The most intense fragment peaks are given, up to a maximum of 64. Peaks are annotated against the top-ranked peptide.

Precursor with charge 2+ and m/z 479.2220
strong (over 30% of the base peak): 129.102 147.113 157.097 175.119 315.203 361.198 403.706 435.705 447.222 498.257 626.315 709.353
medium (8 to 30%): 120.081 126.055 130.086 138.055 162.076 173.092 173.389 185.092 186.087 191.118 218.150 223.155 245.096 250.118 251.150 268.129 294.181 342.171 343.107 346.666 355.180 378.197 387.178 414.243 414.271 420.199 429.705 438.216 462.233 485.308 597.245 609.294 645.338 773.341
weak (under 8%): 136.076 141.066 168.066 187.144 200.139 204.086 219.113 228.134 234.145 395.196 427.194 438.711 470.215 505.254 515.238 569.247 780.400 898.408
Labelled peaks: 175.119 y1 +R, 361.198 y2 +W, 498.257 y3 +H, 626.315 y4 +Q, 387.178 y5^2 +M(+15.99), 435.705 y6^2 +P, 185.092 b2 +SP, 597.245 b5 +M(+15.99)QH, 609.294 y4-17, 709.353 y5-64, 355.180 y5-64^2, 403.706 y6-64^2, 427.194 y6-17^2, 268.129 b3-64, 157.097 a2, 569.247 a5, 447.222 parent-64^2, 470.215 parent-18^2
Leading candidate: SPM(+15.99)QHWR
Confidence: 99%
Modified residues: oxidation on M3
Bond coverage: 6 of 6
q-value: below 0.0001
Order not fixed by the main ion series: none

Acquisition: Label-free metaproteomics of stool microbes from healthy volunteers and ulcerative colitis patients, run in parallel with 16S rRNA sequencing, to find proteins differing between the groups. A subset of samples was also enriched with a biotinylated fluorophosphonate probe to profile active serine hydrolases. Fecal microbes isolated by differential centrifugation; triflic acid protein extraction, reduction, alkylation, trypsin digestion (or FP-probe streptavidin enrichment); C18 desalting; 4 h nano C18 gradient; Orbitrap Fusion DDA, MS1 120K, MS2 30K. Recorded for this sample: organism: human gut microbiota; material: fecal microbes (stool). Protease: trypsin. How were the spectra acquired? On Orbitrap Fusion, using HCD.